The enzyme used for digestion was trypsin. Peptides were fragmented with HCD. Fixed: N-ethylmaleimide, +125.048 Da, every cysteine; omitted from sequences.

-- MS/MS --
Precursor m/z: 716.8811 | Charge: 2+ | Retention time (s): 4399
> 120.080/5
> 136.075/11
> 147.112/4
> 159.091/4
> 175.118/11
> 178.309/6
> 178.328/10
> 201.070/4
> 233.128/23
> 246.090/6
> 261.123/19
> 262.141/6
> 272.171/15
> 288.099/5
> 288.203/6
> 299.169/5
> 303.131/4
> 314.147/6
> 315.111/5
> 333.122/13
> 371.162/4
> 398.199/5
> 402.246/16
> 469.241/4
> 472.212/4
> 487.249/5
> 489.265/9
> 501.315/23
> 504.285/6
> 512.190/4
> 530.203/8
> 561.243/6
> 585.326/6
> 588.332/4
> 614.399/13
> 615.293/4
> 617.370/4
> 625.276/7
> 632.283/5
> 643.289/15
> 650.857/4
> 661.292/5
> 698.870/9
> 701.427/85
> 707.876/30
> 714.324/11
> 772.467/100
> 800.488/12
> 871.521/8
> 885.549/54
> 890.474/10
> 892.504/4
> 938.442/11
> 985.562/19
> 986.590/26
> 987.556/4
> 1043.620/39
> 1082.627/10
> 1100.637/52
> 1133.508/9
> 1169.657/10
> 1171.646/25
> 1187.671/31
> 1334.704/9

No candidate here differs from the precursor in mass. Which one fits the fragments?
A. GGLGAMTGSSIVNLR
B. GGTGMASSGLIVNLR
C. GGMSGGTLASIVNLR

GGMSGGTLASIVNLR, choice C.

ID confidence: 99%
Fragment assignments: 175.118 y1; 288.203 y2; 402.246 y3; 501.315 y4; 614.399 y5; 701.427 y6; 772.467 y7; 885.549 y8; 986.590 y9; 1043.620 y10; 1100.637 y11; 1187.671 y12; 246.090 b3; 333.122 b4; 661.292 b8; 1082.627 y11-H2O; 1169.657 y12-H2O; 585.326 y12-H2O^2; 650.857 y13-H2O^2; 315.111 b4-H2O; 530.203 b7-H2O; 643.289 b8-H2O; 714.324 b9-H2O; 707.876 prec-H2O^2; 303.131 SGGT internal